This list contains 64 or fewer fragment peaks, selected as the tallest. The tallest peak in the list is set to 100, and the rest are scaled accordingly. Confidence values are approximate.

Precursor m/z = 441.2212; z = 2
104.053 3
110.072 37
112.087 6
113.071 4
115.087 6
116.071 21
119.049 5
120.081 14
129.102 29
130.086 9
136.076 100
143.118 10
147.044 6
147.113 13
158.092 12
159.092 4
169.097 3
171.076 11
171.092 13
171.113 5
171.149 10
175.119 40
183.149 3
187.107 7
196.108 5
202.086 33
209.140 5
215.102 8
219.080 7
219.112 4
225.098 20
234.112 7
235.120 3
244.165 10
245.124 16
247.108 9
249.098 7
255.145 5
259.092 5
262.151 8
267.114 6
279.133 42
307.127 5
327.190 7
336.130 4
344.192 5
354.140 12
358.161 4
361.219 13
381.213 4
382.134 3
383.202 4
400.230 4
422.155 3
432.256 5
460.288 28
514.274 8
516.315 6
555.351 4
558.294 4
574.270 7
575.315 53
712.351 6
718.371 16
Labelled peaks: 136.076 is immonium Y, 575.315 is y5, 279.133 is a2, 175.119 is y1, 460.288 is y4, 718.371 is y6, 245.124 is y2-NH3, 361.219 is y3, 158.092 is y1-NH3, 215.102 is int. DV, 262.151 is y2, 187.107 is int. VS, 112.087 is immonium R-NH3, 344.192 is y3-NH3, 307.127 is b2, 259.092 is int. E[Methyl]D, 358.161 is int. E[Methyl]DV, 169.097 is int. VS-H2O, 422.155 is b3
Candidate: YE[Methyl]DVVSR
Confidence in the match: 0.90
Modified residues: methylation on E2; Molecular formula: C38H60N10O14; Error: -1.4 ppm; Explained intensity: 48%; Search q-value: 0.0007; Observed mass: 880.428 Da; Order not shown by the fragments: none

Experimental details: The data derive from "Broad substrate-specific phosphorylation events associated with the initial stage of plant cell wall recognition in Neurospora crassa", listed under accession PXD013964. Organism(s): Neurospora crassa. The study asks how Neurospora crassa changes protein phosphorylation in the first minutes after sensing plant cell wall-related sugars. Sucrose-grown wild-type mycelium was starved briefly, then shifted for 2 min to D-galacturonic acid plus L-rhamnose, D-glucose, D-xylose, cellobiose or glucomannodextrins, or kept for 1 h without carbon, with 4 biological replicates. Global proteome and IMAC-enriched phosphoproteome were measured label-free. Proteolysis: trypsin. Acquisition instrument: Q Exactive.